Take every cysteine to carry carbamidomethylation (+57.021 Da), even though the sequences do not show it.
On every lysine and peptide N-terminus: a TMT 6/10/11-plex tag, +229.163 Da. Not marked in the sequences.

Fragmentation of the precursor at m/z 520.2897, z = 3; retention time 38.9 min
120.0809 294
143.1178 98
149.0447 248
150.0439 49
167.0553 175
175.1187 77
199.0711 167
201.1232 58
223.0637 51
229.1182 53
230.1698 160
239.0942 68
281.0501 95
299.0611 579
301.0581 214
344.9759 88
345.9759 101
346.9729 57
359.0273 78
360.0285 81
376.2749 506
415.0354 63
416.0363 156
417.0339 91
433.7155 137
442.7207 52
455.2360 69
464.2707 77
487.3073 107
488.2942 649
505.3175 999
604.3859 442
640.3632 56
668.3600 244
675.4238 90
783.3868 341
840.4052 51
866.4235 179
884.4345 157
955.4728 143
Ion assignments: y1 +K = 376.2749, y2 +E = 505.3175, y3 +V = 604.3859, y4 +A = 675.4238, b2 +SF = 464.2707, b4 +GF = 668.3600, b5 +D = 783.3868, b6 +T = 884.4345, b7 +A = 955.4728, y2-H2O = 487.3073, y2-NH3 = 488.2942, b6-H2O = 866.4235, a4 = 640.3632, int(VE-CO) = 201.1232, int(VE) = 229.1182, Imm-F = 120.0809, whole tag = 230.1698
Rank 1: SFGFDTAVEK
Estimated probability: 99%
Monoisotopic mass: 1557.8445 Da | Error: +1.8 ppm | Matched intensity: 62% | Protein's organism: Oceanidesulfovibrio marinus | Precursor neutral mass: 1557.847 Da | Order not shown by the fragments: S1-F2, G3-F4

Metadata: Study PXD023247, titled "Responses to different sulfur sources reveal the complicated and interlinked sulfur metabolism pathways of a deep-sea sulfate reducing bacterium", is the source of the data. Organism(s): Oceanidesulfovibrio marinus. Sample conditions: run type: fraction series; strain: CS1; material: cells. For digestion, trypsin was used. Which instrument and fragmentation? Q Exactive Plus and HCD.